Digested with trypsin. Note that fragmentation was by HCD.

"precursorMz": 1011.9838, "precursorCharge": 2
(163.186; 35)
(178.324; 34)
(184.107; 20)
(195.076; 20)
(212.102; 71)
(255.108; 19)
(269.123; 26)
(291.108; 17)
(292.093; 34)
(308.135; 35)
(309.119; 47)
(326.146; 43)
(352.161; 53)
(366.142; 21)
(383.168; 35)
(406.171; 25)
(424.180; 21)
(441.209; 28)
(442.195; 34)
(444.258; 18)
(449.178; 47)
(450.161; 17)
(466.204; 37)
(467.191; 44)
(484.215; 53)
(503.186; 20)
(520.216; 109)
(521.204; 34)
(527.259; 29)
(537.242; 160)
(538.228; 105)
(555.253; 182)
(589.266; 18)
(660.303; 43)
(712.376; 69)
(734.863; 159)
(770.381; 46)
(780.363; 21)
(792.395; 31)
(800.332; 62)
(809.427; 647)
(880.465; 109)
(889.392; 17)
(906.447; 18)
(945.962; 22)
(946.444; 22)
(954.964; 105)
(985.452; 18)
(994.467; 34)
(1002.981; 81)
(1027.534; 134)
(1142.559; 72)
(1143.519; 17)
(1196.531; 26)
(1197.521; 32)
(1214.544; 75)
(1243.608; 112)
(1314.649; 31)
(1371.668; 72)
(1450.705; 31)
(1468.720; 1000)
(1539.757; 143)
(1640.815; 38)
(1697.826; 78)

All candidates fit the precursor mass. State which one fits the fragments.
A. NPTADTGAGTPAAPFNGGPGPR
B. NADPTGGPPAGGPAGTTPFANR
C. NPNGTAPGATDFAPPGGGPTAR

Answer: C
Matching b and y ions: 3 for A, 1 for B and 24 for C.

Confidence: 99%
Peak identities:
a2	184.107
b2-NH3	195.076
b2	212.102
int. PNG	269.123
b3-H2O	308.135
b3-NH3	309.119
b3	326.146
b4-NH3	366.142
b4	383.168
int. PNGTA	441.209
int. PGATD	442.195
y4	444.258
b5-H2O	466.204
b5-NH3	467.191
b5	484.215
a6	527.259
b6-H2O	537.242
b6-NH3	538.228
b6	555.253
int. PGATDF	589.266
y8	712.376
y16(2+)	734.863
y17(2+)	770.381
b9	780.363
y9-NH3	792.395
y9	809.427
y10	880.465
y20(2+)	906.447
y21-H2O(2+)	945.962
y21-NH3(2+)	946.444
y21(2+)	954.964
prec-H2O(2+)	1002.981
y11	1027.534
y12	1142.559
b13-H2O	1196.531
b13-NH3	1197.521
b13	1214.544
y13	1243.608
y14	1314.649
y15	1371.668
y16-H2O	1450.705
y16	1468.720
y17	1539.757
y18	1640.815
y19	1697.826